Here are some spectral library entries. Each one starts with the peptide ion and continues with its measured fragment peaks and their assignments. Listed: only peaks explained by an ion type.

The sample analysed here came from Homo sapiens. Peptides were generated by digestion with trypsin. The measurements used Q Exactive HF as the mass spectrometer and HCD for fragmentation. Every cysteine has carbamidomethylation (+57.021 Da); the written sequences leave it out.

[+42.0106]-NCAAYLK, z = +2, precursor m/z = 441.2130
(86.097,1.000) (imm L/I); (129.102,0.996) (y1-H2O); (147.113,0.862) (y1); (84.081,0.611) (imm K-NH3); (136.076,0.450) (imm Y); (565.336,0.403) (y5); (260.197,0.392) (y2); (130.086,0.366) (y1-NH3); (129.066,0.334) (a1); (494.297,0.283) (y4);
(306.144,0.239) (internal AAY); (423.260,0.232) (y3); (133.043,0.131) (imm C(cam)); (157.061,0.117) (b1); (303.112,0.064) (internal CAA); (101.108,0.059) (imm K)
Reliability: highly likely